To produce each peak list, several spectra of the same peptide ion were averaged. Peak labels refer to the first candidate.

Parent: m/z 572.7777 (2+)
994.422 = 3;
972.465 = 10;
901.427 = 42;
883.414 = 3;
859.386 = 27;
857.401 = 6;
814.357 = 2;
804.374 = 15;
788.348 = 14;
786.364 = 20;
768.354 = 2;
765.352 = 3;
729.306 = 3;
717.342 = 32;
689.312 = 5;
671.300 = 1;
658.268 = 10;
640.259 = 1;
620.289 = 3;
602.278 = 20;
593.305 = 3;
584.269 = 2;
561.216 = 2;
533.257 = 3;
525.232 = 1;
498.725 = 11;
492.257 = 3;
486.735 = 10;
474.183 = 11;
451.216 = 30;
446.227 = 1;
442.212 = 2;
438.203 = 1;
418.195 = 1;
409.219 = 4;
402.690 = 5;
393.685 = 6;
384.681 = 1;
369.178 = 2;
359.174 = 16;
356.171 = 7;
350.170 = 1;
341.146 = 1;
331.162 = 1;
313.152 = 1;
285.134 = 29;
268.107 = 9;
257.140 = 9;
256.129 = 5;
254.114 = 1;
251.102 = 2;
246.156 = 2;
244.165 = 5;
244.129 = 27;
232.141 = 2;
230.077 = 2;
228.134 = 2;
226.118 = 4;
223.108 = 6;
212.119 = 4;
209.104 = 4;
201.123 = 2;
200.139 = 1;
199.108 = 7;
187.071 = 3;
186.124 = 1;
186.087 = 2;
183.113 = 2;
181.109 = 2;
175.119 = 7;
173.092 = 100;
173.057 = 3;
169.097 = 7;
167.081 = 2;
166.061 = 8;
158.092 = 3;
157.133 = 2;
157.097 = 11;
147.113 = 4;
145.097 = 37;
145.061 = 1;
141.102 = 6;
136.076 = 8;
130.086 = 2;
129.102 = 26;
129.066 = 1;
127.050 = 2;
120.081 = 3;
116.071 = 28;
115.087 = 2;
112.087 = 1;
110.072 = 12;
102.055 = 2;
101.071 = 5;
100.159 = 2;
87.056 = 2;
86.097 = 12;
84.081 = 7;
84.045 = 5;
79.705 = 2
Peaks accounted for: 116.071 y(1) +P, 244.165 y(2) +K, 446.227 y(4) +SD, 533.257 y(5) +S, 620.289 y(6) +S, 717.342 y(7) +P, 359.174 y(7)++, 804.374 y(8) +S, 402.690 y(8)++, 901.427 y(9) +P, 451.216 y(9)++, 972.465 y(10) +A, 486.735 y(10)++, 173.092 b(2) +TA, 244.129 b(3) +A, 786.364 b(9), 602.278 y(6)-H2O, 350.170 y(7)-H2O++, 393.685 y(8)-H2O++, 442.212 y(9)-H2O++, 226.118 b(3)-H2O, 768.354 b(9)-H2O, 145.097 a(2), 141.102 int. AP-CO, 169.097 int. AP, 256.129 int. APS, 313.152 int. SDK-H2O, 331.162 int. SDK, 369.178 int. PSPS, 418.195 int. SSDK, 474.183 int. PSSSD, 84.081 imm(K-NH3)
Peptide: TAAPSPSSSDKP, 99%
Formula: C47H77N13O20 | Bonds covered: 10 of 11 | Protein match: Sec-independent protein translocase protein TatB (tatB, P69425) | Position in protein: 160-171

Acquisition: This one is from Escherichia coli. Fragmented using HCD.